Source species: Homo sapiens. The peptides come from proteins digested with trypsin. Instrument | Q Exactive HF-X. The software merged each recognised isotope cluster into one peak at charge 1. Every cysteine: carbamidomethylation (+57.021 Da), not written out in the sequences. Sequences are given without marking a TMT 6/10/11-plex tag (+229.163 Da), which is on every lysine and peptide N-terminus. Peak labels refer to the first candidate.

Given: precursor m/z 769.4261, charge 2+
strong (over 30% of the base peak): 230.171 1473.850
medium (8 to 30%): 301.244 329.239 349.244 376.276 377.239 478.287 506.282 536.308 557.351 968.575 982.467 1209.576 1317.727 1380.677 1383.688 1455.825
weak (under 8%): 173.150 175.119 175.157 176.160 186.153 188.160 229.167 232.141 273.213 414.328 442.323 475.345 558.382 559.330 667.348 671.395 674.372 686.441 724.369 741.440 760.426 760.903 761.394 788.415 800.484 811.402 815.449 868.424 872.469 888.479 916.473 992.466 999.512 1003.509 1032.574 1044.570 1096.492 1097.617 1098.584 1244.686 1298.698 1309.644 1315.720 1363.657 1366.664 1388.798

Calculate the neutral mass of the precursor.
1536.838 Da = 2 × (m/z − 1.00728).

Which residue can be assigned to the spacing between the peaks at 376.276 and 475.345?
gap=99.069; residue=valine (V); residue mass=99.068

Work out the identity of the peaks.
230.171,cleaved tag
506.282,b2
376.276,y1
968.575,y7-64
377.239,b1
478.287,a2
349.244,a1
558.382,y3-64
475.345,y2
916.473,b6
788.415,b5
674.372,b4
999.512,b7-64
800.484,y5-64
760.426,p-18^2+
888.479,a6
1097.617,y8-64
686.441,y4-64
1098.584,b8-64
1032.574,y7

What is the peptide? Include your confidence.
1) FEPANQM[Oxidation]VK, secure

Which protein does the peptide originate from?
Tubulin alpha-1A chain (TUBA1A, Q71U36), residues 296 to 304 (not unique: other genes encoding it, 5).

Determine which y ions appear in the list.
y1, y2 and y7.

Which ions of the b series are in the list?
b1, b2, b4, b5 and b6.